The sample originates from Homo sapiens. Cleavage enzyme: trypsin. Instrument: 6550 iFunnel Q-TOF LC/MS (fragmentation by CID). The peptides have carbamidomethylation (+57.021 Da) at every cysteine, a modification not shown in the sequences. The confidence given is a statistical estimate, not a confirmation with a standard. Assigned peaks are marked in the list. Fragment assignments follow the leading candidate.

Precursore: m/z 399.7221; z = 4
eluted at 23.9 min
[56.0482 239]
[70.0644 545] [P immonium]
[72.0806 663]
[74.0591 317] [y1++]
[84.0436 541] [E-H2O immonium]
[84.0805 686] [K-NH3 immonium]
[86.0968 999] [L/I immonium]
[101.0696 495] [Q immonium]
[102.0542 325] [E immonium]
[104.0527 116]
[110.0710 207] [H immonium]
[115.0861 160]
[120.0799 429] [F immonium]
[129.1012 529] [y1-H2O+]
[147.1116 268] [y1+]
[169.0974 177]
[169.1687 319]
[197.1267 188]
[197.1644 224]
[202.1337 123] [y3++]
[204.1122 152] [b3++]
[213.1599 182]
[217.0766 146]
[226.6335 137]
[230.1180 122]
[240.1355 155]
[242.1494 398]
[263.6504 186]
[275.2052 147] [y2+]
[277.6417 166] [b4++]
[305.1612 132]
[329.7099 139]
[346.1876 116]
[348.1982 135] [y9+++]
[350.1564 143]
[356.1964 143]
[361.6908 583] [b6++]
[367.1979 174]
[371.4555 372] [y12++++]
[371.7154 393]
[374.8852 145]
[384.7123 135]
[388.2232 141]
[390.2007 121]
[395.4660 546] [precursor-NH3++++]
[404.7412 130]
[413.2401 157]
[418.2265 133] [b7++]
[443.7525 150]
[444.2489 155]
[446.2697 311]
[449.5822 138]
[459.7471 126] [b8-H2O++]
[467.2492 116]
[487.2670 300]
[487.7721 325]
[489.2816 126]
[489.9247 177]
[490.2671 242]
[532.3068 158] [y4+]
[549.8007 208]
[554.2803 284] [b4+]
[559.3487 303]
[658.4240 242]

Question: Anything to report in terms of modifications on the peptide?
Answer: Yes, list acetylation on the N-terminus.

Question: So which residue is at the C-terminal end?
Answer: K = lysine.

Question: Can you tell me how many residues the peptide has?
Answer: It contains 13 residues.

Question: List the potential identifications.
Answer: [+42.0106]-AHRFPALTQEQKK
Confidence: confident, 99%